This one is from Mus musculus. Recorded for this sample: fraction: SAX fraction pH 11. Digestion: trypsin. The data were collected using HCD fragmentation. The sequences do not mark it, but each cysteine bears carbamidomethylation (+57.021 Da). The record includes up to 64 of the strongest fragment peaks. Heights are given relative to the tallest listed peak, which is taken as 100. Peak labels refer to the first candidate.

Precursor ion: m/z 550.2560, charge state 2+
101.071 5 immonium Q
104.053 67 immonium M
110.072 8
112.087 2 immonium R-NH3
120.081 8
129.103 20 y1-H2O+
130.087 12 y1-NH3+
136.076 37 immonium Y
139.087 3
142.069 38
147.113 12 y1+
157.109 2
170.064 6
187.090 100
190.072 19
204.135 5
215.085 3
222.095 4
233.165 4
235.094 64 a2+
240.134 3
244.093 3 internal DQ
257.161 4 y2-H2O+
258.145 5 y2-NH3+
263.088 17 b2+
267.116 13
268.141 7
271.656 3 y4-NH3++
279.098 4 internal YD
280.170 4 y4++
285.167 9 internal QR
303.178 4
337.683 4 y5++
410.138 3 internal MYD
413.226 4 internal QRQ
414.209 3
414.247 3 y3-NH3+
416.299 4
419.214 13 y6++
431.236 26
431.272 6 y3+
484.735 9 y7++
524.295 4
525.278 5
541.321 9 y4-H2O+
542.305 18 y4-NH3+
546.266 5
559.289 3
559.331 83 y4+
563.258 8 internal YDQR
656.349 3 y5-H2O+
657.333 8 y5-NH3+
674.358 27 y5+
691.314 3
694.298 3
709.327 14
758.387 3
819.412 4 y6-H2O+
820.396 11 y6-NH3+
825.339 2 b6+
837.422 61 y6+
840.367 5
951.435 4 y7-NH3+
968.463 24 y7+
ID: MMYDQRQK
Chance of being right: 0.99
PTMs: none | Monoisotopic mass: 1098.4950 Da | Bond coverage: 7 of 7 | Protein match: Nuclear migration protein nudC (Nudc, O35685) | Location: 291-298 | Taxon: Mus musculus | Order taken from the database: none